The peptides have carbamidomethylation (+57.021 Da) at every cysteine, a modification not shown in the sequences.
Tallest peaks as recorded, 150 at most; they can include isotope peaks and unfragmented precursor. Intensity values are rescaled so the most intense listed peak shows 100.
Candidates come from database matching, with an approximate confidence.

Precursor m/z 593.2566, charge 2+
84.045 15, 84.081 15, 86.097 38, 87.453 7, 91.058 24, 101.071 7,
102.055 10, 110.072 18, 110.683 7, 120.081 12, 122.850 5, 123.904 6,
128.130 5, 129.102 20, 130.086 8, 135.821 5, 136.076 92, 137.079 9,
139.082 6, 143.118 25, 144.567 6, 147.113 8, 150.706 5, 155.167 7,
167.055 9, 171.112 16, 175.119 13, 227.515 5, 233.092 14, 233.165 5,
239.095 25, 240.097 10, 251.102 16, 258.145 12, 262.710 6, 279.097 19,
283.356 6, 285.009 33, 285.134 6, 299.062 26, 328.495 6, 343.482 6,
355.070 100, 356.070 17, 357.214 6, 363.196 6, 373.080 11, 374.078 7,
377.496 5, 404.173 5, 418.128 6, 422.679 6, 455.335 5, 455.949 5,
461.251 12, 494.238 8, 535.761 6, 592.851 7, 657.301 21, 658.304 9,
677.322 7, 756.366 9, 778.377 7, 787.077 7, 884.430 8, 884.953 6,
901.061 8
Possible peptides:
#1 YDETTDWQK [99%]
Modified residues: none
Formula: C52H72N12O20
Monoisotopic mass: 1184.4986 Da
Precursor error: +0.1 ppm
Backbone bonds with an ion: 5 of 8
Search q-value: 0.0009
Order not shown by the fragments: Y1-D2, T5-D6, W7-Q8
Fragment matches: 147.113: y1 +K | 461.251: y3 +WQ | 677.322: y5 +TD | 778.377: y6 +T | 279.097: b2 +YD | 129.102: y1-H2O | 130.086: y1-NH3 | 258.145: y2-NH3 | 251.102: a2 | 84.045: imm(E-H2O) | 84.081: imm(K-NH3) | 101.071: imm(Q) | 102.055: imm(E) | 136.076: imm(Y) | 137.079: imm(Y) isotope
Probably co-isolated: VAEQVYMSTR, 2+, precursor 592.29. Ions: 171.112: b2 | 175.119: y1 | 363.196: y3 | 494.238: y4 | 657.301: y5 | 756.366: y6 | 884.430: y7

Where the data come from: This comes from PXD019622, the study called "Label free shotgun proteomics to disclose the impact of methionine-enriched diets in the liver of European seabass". Derived from Dicentrarchus labrax. Sample details: material: liver; time: 85 days of feeding. The protease here was trypsin. Data acquired on Q Exactive.